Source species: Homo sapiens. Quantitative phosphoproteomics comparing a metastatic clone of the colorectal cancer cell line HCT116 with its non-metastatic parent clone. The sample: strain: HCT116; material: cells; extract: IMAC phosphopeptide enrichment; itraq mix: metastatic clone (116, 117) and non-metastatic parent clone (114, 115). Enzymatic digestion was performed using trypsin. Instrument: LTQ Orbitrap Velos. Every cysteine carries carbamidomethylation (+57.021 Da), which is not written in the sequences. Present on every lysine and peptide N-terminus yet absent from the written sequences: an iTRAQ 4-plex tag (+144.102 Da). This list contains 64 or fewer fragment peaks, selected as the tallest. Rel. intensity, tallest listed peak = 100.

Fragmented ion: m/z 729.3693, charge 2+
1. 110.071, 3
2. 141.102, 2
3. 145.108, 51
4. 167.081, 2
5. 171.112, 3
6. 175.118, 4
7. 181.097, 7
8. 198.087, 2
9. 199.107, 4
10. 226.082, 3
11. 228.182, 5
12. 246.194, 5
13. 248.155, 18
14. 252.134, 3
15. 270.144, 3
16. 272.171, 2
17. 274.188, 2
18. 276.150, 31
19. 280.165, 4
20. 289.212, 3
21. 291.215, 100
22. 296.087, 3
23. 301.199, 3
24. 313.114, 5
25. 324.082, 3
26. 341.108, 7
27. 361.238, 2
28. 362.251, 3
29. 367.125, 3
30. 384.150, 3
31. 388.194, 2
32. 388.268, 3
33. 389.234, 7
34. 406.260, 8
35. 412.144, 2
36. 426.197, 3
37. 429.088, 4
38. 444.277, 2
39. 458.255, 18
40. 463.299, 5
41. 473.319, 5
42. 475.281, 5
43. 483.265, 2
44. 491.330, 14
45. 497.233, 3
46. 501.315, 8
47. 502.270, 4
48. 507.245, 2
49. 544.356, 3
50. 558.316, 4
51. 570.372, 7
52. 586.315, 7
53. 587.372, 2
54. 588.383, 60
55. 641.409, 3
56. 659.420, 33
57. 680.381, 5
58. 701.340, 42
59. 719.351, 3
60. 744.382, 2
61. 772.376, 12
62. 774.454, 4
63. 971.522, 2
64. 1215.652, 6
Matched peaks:
m/z 145.108: tag ion
m/z 171.112: int(PT-CO)
m/z 181.097: int(PT-H2O)
m/z 199.107: int(PT)
m/z 248.155: a1
m/z 252.134: int(APT-H2O)
m/z 270.144: int(APT)
m/z 274.188: y1-NH3
m/z 276.150: b1
m/z 291.215: y1
m/z 361.238: a2
m/z 389.234: b2
m/z 458.255: b3-H3PO4
m/z 473.319: y3-H2O
m/z 491.330: y3
m/z 570.372: y4-H2O
m/z 586.315: b4-H3PO4
m/z 588.383: y4
m/z 641.409: y5-H2O
m/z 659.420: y5
m/z 680.381: precursor-H3PO4 2+
m/z 701.340: b5-H3PO4
m/z 772.376: b6-H3PO4
m/z 774.454: y6
m/z 971.522: y8-H3PO4
Possible peptides:
- MLS(ph)QDAPTVK 0.99
PTMs: phosphorylation on S3
Calculated monoisotopic mass: 1456.7241 Da
Mass error: -0.0 ppm
Intensity explained: 76%
Cleavages seen: 7 of 9
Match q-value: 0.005
Protein: Nibrin (NBN, O60934)
Location: 395-404
Species: Homo sapiens
Neutral mass: 1456.724 Da
Residues whose order the peaks leave open: S3-Q4, T8-V9